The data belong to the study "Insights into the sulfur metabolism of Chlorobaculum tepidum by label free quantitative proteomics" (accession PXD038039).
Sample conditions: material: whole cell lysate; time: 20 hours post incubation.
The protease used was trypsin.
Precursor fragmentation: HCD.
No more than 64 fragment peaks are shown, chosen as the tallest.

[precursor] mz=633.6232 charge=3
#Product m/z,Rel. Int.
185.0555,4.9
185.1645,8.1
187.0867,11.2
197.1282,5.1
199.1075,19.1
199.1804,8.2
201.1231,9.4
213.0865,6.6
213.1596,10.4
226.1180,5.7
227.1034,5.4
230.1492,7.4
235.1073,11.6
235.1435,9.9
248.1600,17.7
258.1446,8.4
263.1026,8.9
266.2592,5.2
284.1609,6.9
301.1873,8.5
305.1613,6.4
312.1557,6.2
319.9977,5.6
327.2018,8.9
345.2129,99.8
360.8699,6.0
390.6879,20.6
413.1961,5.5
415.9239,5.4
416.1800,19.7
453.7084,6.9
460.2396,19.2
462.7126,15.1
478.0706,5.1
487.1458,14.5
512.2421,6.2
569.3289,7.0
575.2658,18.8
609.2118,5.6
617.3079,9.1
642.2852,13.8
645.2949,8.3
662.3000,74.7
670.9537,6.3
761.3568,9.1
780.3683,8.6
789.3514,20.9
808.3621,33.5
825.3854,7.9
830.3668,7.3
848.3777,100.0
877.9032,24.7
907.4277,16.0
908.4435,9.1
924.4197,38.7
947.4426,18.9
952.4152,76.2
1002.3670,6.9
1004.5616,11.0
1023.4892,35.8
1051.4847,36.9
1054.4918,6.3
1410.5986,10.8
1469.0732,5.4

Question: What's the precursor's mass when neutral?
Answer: 1897.848 Da [(m/z − 1.00728) × 3].

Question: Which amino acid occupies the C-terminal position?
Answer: K (lysine).

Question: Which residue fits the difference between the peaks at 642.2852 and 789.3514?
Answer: That is a gap of 147.0662, so it matches phenylalanine (F) (residue mass 147.0684).

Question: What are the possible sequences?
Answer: GSPERDFYVWSDDPTK
Reliability: 99%

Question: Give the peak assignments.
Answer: 199.1075 int. PT | 213.0865 int. DP | 227.1034 int. PE | 230.1492 y2-H2O+ | 235.1073 int. DF-CO | 248.1600 y2+ | 263.1026 int. DF | 327.2018 y3-H2O+ | 345.2129 y3+ | 416.1800 y7-NH3++ | 460.2396 y4+ | 575.2658 y5+ | 642.2852 b6+ | 645.2949 int. PERDF | 662.3000 y6+ | 761.3568 a7+ | 789.3514 b7+ | 808.3621 int. PERDFY | 830.3668 y7-H2O+ | 848.3777 y7+ | 877.9032 y14++ | 924.4197 a8+ | 947.4426 y8+ | 952.4152 b8+ | 1023.4892 a9+ | 1051.4847 b9+

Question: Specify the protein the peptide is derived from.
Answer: Maltokinase (treS, Q8KAR7), residues 131 to 146.

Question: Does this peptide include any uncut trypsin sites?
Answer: 1, C-terminal to R5.

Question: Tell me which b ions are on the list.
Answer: b6, b7, b8 and b9.

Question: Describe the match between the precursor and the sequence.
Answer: -0.3 ppm, based on a calculated m/z of 633.6234.